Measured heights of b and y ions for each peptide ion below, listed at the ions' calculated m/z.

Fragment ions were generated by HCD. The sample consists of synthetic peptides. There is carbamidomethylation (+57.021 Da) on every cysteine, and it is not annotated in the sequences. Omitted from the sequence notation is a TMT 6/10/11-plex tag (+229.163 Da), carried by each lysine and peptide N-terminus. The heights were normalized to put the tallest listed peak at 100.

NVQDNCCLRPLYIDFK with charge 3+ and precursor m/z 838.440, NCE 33
[344.213, 46.5][b(1)] [376.276, 26.7][y(1)] [443.282, 39.5][b(2)] [571.340, 45.3][b(3)] [640.882, 86.0][y(8)^2] [686.367, 75.6][b(4)] [697.424, 16.3][y(9)^2] [751.455, 2.3][y(4)] [777.439, 23.3][y(10)^2] [800.410, 33.7][b(5)]
[857.455, 9.3][y(11)^2] [914.476, 54.6][y(12)^2] [960.441, 24.4][b(6)] [971.989, 15.1][y(13)^2] [1036.019, 22.1][y(14)^2] [1085.553, 23.3][y(15)^2] [1120.471, 40.7][b(7)] [1124.655, 7.0][y(7)] [1233.555, 40.7][b(8)] [1280.756, 100.0][y(8)]
[1393.840, 7.0][y(9)] [1553.871, 4.7][y(10)]

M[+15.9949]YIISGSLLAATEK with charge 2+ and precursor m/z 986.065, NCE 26
[376.276, 100.0][y(1)] [377.206, 62.0][b(1)] [505.318, 28.0][y(2)] [540.269, 39.0][b(2)] [606.366, 52.0][y(3)] [653.353, 84.0][b(3)] [677.403, 65.0][y(4)] [748.440, 57.0][y(5)] [766.437, 68.0][b(4)] [853.469, 31.0][b(5)]
[861.524, 36.0][y(6)] [910.491, 7.0][b(6)] [974.608, 17.0][y(7)] [997.523, 10.0][b(7)] [1061.640, 10.0][y(8)] [1110.607, 13.0][b(8)] [1118.662, 24.0][y(9)] [1205.694, 41.0][y(10)] [1223.691, 15.0][b(9)] [1294.728, 10.0][b(10)]
[1318.778, 25.0][y(11)] [1365.765, 6.0][b(11)] [1431.862, 7.0][y(12)] [1594.925, 6.0][y(13)]

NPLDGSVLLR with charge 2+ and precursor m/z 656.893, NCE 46
[175.119, 100.0][y(1)] [288.203, 13.0][y(2)] [344.213, 92.0][b(1)] [401.287, 11.0][y(3)] [441.266, 14.0][b(2)] [500.355, 6.0][y(4)] [554.350, 13.0][b(3)] [587.388, 3.0][y(5)] [644.409, 91.0][y(6)] [669.377, 33.0][b(4)]
[726.398, 21.0][b(5)] [759.436, 11.0][y(7)] [813.430, 37.0][b(6)] [872.520, 7.0][y(8)] [912.499, 8.0][b(7)] [969.573, 17.0][y(9)]

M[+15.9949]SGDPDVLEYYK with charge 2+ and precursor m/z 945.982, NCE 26
[376.276, 17.0][y(1)] [377.206, 7.0][b(1)] [464.238, 3.0][b(2)] [539.339, 12.0][y(2)] [636.286, 79.0][b(4)] [702.402, 18.0][y(3)] [831.445, 10.0][y(4)] [848.366, 13.0][b(6)] [944.529, 9.0][y(5)] [947.434, 6.0][b(7)]
[1043.597, 20.0][y(6)] [1060.518, 3.0][b(8)] [1189.561, 9.0][b(9)] [1255.677, 100.0][y(8)] [1352.624, 3.0][b(10)] [1427.726, 5.0][y(10)] [1514.758, 10.0][y(11)] [1515.688, 6.0][b(11)]

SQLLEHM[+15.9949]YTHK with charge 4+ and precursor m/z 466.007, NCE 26
[257.171, 11.0][y(2)^2] [354.518, 11.0][y(6)^3] [376.276, 39.0][y(1)] [397.532, 2.0][y(7)^3] [435.227, 9.0][y(8)^3] [445.261, 67.0][b(2)] [462.744, 19.0][y(5)^2] [469.269, 13.0][b(6)^2] [513.335, 17.0][y(2)] [531.274, 51.0][y(6)^2]
[542.787, 8.0][b(7)^2] [558.345, 100.0][b(3)] [595.795, 63.0][y(7)^2] [614.382, 8.0][y(3)] [624.318, 5.0][b(8)^2] [652.337, 32.0][y(8)^2] [671.429, 20.0][b(4)] [674.842, 8.0][b(9)^2] [708.879, 4.0][y(9)^2] [777.446, 9.0][y(4)]
[800.472, 17.0][b(5)] [924.481, 3.0][y(5)]

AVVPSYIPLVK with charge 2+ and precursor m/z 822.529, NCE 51
[301.207, 100.0][b(1)] [376.276, 16.0][y(1)] [400.276, 57.0][b(2)] [475.344, 8.0][y(2)] [499.344, 22.0][b(3)] [588.428, 3.0][y(3)] [683.429, 5.0][b(5)] [685.481, 6.0][y(4)] [846.492, 1.0][b(6)]

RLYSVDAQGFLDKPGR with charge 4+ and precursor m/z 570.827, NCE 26
[343.729, 100.0][y(4)^2] [482.277, 33.3][b(6)^2] [659.377, 33.3][y(10)^2] [797.925, 66.7][b(12)^2]

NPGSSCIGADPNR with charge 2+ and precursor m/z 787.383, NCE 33
[175.119, 7.0][y(1)] [344.213, 38.0][b(1)] [386.215, 100.0][y(3)] [498.287, 2.0][b(3)] [585.319, 3.0][b(4)] [615.780, 4.0][y(12)^2] [629.300, 2.0][y(6)] [672.351, 2.0][b(5)] [742.384, 2.0][y(7)] [832.382, 4.0][b(6)]
[945.466, 3.0][b(7)] [989.447, 2.0][y(9)] [1002.488, 2.0][b(8)] [1073.525, 3.0][b(9)] [1188.552, 43.0][b(10)] [1230.553, 19.0][y(12)]

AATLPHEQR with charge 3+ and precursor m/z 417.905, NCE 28
[175.119, 6.0][y(1)] [285.143, 27.0][y(4)^2] [301.207, 4.0][b(1)] [303.178, 22.0][y(2)] [333.670, 98.0][y(5)^2] [372.244, 15.0][b(2)] [390.212, 3.0][y(6)^2] [410.748, 7.0][b(6)^2] [432.220, 32.0][y(3)] [473.292, 100.0][b(3)]
[475.269, 4.0][b(7)^2] [476.254, 2.0][y(8)^2] [569.279, 48.0][y(4)] [586.376, 72.0][b(4)] [666.332, 63.0][y(5)] [779.416, 1.0][y(6)]

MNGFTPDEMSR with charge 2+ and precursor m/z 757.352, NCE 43
[175.119, 63.0][y(1)] [262.151, 14.0][y(2)] [361.211, 36.0][b(1)] [393.191, 38.0][y(3)] [475.254, 28.0][b(2)] [522.234, 100.0][y(4)] [532.275, 52.0][b(3)] [679.344, 52.0][b(4)] [734.314, 27.0][y(6)] [780.391, 38.0][b(5)]
[992.471, 22.0][b(7)] [1039.451, 11.0][y(9)] [1121.513, 6.0][b(8)] [1153.494, 11.0][y(10)]